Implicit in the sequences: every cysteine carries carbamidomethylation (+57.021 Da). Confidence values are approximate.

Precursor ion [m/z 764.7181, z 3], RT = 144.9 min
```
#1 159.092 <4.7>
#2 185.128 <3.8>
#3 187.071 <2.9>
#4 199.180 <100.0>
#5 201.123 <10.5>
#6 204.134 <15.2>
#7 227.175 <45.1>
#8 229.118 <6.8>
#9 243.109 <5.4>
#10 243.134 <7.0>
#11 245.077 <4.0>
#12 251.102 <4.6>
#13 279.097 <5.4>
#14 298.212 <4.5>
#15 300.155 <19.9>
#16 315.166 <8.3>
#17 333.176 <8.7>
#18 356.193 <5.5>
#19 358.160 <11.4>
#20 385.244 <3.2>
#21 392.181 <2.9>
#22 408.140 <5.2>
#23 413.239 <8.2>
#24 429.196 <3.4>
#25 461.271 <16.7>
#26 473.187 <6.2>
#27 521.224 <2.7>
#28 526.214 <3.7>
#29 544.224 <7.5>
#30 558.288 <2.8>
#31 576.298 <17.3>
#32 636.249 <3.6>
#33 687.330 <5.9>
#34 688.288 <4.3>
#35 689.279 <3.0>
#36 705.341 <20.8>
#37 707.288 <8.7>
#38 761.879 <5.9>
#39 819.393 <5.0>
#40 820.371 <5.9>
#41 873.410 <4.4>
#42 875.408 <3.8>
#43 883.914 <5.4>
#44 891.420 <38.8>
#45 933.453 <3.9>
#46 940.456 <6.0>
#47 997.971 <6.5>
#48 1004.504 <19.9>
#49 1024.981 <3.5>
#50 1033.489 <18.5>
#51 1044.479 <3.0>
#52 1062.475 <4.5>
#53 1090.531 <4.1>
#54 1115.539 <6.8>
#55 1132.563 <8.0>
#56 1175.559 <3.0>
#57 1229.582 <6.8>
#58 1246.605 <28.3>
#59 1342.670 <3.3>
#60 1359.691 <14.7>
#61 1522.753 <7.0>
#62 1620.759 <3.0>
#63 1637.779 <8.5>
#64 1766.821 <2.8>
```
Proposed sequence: LLADLEDYLNQLWEDKEGK
Confidence in the match: 0.99
Modified residues: none; Formula: C103H158N24O35; Calculated mass: 2291.1321 Da; Precursor error: +0.1 ppm; Intensity explained: 92%; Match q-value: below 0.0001; Species: Dicentrarchus labrax; Order not fixed by the main ion series: G18-K19
Fragment matches: y2+ +GK 204.134 | y3+ +E 333.176 | y4+ +K 461.271 | y5+ +D 576.298 | y6+ +E 705.341 | y7+ +W 891.420 | y8+ +L 1004.504 | y9+ +Q 1132.563 | y10+ +N 1246.605 | y11+ +L 1359.691 | y12+ +Y 1522.753 | y12++ 761.879 | y13+ +D 1637.779 | y13++ 819.393 | y14+ +E 1766.821 | y14++ 883.914 | y15++ +L 940.456 | y16++ +D 997.971 | y17++ +A 1033.489 | b2+ +LL 227.175 | b3+ +A 298.212 | b4+ +D 413.239 | b8+ 933.453 | y3-H2O+ 315.166 | y5-H2O+ 558.288 | y6-H2O+ 687.330 | y7-H2O+ 873.410 | y9-NH3+ 1115.539 | y10-NH3+ 1229.582 | y11-NH3+ 1342.670 | y13-NH3+ 1620.759 | y14-NH3++ 875.408 | y17-NH3++ 1024.981 | a2+ 199.180 | a4+ 385.244 | int. LA 185.128 | int. AD 187.071 | int. DL-CO 201.123 | int. DL 229.118 | int. NQ 243.109 | int. LE 243.134 | int. ED 245.077 | int. DY-CO 251.102 | int. DY 279.097 | int. LAD 300.155 | int. LNQ 356.193 | int. DLE 358.160 | int. DYL 392.181 | int. EDY 408.140 | int. ADLE 429.196 | int. DLED 473.187 | int. LEDY 521.224 | imm. W 159.092

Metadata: Organism(s): Dicentrarchus labrax. Conditions of this sample: material: liver; time: 85 days of feeding. Peptides were generated by digestion with trypsin. Instrument for these spectra: Q Exactive.